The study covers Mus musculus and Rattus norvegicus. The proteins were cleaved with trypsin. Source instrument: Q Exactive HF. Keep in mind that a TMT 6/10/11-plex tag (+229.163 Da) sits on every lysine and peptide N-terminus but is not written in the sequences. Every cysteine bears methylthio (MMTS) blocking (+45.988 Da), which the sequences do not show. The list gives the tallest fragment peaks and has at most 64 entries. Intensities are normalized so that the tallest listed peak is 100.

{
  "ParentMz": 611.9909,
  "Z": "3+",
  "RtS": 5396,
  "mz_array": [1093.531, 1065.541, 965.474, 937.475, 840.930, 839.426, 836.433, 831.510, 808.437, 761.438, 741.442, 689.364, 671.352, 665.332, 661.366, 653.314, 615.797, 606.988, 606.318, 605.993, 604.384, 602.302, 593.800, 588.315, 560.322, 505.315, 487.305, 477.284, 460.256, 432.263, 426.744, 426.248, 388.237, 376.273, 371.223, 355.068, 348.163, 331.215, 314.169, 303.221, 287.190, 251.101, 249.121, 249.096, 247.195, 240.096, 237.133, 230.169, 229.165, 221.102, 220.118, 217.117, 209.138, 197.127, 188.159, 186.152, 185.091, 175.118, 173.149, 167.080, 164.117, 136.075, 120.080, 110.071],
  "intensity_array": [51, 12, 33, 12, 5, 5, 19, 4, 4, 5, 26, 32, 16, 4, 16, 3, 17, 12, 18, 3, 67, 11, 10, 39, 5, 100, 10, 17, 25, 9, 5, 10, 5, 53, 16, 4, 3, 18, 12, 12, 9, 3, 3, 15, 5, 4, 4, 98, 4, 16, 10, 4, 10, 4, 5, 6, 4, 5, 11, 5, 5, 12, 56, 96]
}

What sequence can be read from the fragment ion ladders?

The neutral mass of the precursor (m/z 611.9909, 3+) is 1832.951 Da.

Beginning at water plus a proton (19.018), read the y ions from the C-terminus:
y1 376.273: +357.255 = K(+229.16)
y2 505.315: +129.042 = E
y3 604.384: +99.069 = V
y4 741.442: +137.058 = H
MH+ minus the last y ion: 1092.52 = a gap that this step does not resolve

Series: b; read from: N-terminus; start: a proton (1.007):
b1 331.215: +330.208 = T with the terminal +229.16
b2 460.256: +129.041 = E
b3 588.315: +128.059 = Q
b4 689.364: +101.049 = T
b5 836.433: +147.069 = F
b6 965.474: +129.041 = E
b7 1093.531: +128.057 = Q

The matched sequence, TEQTFEQHVEK, has a theoretical mass of 1832.967 Da.

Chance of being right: 99%
Matched peaks: 110.071 Imm-H; 120.080 Imm-F; 209.138 int. HV-CO; 230.169 intact tag; 237.133 int. HV; 249.121 int. TF; 303.221 a1; 331.215 b1; 371.223 y4++; 376.273 y1; 426.248 y5-H2O++; 426.744 y5-NH3++; 432.263 a2; 460.256 b2; 487.305 y2-H2O; 505.315 y2; 560.322 a3; 588.315 b3; 604.384 y3; 605.993 prec-H2O+++; 606.318 prec-NH3+++; 615.797 b8++; 661.366 a4; 665.332 b9++; 671.352 b4-H2O; 689.364 b4; 741.442 y4; 808.437 a5; 836.433 b5; 937.475 a6; 965.474 b6; 1065.541 a7; 1093.531 b7